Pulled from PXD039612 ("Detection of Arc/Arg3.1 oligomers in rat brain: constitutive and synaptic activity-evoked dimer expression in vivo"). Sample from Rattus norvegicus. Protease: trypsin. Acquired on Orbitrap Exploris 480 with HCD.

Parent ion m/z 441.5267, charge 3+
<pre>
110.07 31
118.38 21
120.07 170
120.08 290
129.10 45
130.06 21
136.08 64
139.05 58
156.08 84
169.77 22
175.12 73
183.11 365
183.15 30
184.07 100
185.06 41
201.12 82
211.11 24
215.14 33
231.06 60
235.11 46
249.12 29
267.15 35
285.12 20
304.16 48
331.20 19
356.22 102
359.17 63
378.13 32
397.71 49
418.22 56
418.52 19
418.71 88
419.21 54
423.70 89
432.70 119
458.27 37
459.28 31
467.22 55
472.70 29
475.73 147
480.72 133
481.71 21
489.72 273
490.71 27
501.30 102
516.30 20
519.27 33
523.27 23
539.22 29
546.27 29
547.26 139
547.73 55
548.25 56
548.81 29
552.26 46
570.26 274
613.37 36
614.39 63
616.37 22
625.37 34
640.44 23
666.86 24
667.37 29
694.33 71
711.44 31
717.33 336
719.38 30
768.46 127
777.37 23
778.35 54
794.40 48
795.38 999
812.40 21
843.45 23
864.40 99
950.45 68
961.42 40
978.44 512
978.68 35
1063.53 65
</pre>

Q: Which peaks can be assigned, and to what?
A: 175.12: y1 | 304.16: y2 | 570.26: y4 | 717.33: y5 | 359.17: y5(2+) | 864.40: y6 | 432.70: y6(2+) | 547.73: y8(2+) | 552.26: y4-H2O | 423.70: y6-H2O(2+) | 961.42: y7-H2O | 481.71: y7-NH3(2+) | 539.22: y8-NH3(2+) | 211.11: b2-H2O | 201.12: a2 | 378.13: int. DDF | 110.07: imm. H | 120.08: imm. F

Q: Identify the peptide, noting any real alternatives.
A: EVDDFFEHER
Reliability: 99%